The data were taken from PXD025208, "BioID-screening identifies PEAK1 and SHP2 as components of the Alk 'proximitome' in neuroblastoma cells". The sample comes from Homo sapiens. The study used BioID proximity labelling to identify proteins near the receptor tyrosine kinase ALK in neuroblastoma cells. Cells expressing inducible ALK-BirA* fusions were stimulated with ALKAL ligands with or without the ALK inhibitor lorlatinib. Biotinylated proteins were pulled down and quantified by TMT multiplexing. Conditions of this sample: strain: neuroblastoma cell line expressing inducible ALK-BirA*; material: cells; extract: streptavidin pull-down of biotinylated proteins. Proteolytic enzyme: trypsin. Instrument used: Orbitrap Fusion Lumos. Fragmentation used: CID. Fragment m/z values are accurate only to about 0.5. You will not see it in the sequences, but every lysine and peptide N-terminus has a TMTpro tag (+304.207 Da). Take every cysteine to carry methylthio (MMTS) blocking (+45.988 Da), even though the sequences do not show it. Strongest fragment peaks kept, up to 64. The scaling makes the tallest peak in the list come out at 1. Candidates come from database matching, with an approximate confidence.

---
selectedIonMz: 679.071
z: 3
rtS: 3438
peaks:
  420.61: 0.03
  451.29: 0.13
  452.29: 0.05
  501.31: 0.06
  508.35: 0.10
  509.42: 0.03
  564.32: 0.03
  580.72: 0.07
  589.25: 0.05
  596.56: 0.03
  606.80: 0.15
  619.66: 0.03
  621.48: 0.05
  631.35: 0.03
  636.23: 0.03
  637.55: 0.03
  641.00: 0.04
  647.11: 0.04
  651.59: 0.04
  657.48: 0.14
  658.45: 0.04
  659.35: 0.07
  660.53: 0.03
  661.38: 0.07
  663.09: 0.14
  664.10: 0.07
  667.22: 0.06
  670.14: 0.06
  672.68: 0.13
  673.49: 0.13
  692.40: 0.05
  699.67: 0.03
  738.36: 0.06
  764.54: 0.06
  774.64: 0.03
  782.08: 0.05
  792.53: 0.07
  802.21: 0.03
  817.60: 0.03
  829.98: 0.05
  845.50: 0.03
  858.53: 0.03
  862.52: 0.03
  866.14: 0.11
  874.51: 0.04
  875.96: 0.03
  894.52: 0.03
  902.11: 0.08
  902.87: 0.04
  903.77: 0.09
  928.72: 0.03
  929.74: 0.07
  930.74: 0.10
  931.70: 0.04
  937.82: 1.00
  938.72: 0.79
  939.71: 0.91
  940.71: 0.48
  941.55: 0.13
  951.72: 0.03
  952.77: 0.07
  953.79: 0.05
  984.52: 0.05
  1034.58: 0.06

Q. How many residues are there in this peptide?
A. It contains 14 residues.

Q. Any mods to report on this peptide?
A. No.

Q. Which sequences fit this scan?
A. PASTIARPNMALGK
Confidence in the match: firm

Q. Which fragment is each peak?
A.
451.29	y1
508.35	y2
621.48	y3
692.40	y4
937.82	y6
1034.58	y7
661.38	b4
845.50	b6
606.80	b9(2+)
672.68	b10(2+)
452.29	y1 13C
509.42	y2 13C

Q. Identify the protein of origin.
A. Lysine-rich nucleolar protein 1 (KNOP1, Q1ED39), residues 393 to 406.